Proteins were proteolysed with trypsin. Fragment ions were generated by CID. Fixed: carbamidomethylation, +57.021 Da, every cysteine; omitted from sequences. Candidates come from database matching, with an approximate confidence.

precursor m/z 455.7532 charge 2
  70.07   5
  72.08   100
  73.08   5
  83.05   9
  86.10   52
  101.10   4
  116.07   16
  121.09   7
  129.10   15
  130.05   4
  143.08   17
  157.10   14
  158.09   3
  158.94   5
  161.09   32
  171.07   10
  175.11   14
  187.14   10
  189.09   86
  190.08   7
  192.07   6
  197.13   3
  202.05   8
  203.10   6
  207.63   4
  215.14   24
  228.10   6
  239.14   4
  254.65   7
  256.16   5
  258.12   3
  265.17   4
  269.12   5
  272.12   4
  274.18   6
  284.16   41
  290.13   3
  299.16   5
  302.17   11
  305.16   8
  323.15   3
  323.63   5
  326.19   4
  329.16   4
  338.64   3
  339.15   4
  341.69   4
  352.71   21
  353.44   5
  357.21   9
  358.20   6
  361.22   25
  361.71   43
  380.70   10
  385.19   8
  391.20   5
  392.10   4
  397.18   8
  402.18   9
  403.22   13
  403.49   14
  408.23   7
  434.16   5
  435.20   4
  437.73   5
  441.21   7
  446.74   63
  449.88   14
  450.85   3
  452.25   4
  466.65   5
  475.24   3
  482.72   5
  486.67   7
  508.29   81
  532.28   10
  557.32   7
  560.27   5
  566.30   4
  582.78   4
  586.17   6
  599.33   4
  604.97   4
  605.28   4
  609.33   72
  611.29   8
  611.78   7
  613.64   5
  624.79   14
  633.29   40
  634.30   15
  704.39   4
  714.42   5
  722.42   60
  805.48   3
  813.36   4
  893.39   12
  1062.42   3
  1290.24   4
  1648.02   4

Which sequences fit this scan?
STLTFSVR [strong, 90%]

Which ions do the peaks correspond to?
  72.08 immonium V
  86.10 immonium L/I
  158.09 y1-NH3
  161.09 a2
  187.14 internal-TL-CO
  189.09 b2
  197.13 internal-TL-H2O
  215.14 internal-TL
  254.65 y4 2+
  274.18 a3
  284.16 b3-H2O
  302.17 b3
  352.71 y6-H2O 2+
  361.22 y3
  361.71 y6 2+
  403.22 b4
  446.74 precursor-H2O 2+
  508.29 y4
  532.28 b5-H2O
  609.33 y5
  722.42 y6